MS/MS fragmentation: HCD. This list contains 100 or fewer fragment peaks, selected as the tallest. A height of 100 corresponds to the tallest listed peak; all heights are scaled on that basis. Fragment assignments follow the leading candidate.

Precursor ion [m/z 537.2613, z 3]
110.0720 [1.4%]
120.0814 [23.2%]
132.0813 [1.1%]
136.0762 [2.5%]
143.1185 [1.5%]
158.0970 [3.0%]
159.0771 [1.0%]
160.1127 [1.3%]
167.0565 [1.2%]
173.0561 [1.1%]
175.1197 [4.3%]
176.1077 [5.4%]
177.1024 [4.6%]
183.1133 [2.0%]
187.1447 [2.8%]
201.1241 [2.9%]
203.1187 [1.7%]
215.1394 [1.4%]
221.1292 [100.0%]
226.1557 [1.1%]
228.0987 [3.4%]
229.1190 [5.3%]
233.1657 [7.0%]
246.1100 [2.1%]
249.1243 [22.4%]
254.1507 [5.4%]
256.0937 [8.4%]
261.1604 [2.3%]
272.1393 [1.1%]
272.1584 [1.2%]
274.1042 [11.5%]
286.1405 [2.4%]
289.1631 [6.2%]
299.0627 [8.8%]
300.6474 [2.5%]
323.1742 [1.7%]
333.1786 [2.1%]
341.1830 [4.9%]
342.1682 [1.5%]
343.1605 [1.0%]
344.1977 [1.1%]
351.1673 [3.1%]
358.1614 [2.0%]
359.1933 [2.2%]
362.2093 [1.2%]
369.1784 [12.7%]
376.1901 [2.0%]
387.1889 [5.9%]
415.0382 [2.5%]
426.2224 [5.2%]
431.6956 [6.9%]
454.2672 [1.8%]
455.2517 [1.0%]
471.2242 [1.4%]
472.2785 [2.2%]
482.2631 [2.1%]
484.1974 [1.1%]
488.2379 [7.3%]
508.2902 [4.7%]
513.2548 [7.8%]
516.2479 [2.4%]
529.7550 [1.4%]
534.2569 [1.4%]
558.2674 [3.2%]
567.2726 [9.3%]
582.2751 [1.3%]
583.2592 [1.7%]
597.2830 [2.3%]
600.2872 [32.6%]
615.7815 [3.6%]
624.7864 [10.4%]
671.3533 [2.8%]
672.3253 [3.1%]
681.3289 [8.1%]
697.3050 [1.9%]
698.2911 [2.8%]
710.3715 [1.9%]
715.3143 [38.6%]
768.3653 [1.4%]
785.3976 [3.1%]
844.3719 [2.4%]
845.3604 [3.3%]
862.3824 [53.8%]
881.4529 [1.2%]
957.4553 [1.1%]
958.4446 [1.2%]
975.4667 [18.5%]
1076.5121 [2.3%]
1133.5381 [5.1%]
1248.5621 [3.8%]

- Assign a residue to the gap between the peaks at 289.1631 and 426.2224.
  Difference 137.0593, in line with histidine (H) (residue mass 137.0589).

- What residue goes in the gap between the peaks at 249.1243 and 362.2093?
  Between the peaks lies a gap of 113.0850, matching leucine or isoleucine (L/I), for which the residue mass is 113.0841.

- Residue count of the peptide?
  Residues: 14.

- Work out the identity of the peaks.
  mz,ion
175.1197,y1 +R
289.1631,y2 +N
426.2224,y3 +H
513.2548,y4 +S
600.2872,y5 +S
300.6474,y5++
715.3143,y6 +D
358.1614,y6++
862.3824,y7 +F
431.6956,y7++
975.4667,y8 +L
488.2379,y8++
1076.5121,y9 +T
1133.5381,y10 +G
567.2726,y10++
1248.5621,y11 +D
624.7864,y11++
681.3289,y12++ +L
249.1243,b2 +TF
362.2093,b3 +L
534.2569,b5 +DG
272.1393,y2-NH3
582.2751,y5-H2O
583.2592,y5-NH3
697.3050,y6-H2O
698.2911,y6-NH3
844.3719,y7-H2O
845.3604,y7-NH3
957.4553,y8-H2O
958.4446,y8-NH3
529.7550,y9-H2O++
558.2674,y10-H2O++
615.7815,y11-H2O++
672.3253,y12-H2O++
344.1977,b3-H2O
516.2479,b5-H2O
221.1292,a2
159.0771,int. GT
173.0561,int. DG
187.1447,int. TL-CO
201.1241,int. LD-CO
215.1394,int. TL
229.1190,int. LD
233.1657,int. FL-CO
256.0937,int. DGT-H2O
261.1604,int. FL
274.1042,int. DGT
286.1405,int. LDG
376.1901,int. FLD
387.1889,int. LDGT
110.0720,immonium H
120.0814,immonium F

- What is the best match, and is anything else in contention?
  #1 TFLDGTLFDSSHNR, 99%

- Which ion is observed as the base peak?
  m/z 221.1292 is assigned as a2, that is, the first 2 residues (TF), charge 1+, minus CO.